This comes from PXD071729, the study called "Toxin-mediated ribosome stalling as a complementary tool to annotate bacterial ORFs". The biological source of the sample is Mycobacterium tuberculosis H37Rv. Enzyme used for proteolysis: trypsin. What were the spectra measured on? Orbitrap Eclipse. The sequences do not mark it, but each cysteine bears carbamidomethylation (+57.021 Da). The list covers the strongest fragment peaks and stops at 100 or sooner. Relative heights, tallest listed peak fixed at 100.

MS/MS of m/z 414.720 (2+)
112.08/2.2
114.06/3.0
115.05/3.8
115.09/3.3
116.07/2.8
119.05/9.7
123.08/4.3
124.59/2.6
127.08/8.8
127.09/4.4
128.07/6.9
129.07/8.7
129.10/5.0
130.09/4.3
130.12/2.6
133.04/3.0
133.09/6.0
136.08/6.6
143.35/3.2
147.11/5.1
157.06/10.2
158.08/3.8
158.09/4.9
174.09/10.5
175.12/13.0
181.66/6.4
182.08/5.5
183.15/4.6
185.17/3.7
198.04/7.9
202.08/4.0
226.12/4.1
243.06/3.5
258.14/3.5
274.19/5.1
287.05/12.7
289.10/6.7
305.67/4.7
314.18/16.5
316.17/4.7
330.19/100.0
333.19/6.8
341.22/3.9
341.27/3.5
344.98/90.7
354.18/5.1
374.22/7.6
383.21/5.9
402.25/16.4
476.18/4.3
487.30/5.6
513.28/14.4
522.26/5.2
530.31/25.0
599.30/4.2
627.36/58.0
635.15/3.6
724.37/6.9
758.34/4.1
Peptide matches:
1) NSPQQVR (99%)
Molecular formula: C33H57N13O12
Protein match: ESX-1 secretion system protein EccCb1 (eccCb1, P9WNB1)
Order taken from the database: N1-S2
Ion assignments:
y1: 175.12
y2: 274.19
y3: 402.25
y4: 530.31
y5: 627.36
y5²⁺: 314.18
b2: 202.08
y1-NH3: 158.09
y4-NH3: 513.28
y5-NH3²⁺: 305.67
a2: 174.09
internal PQQ: 354.18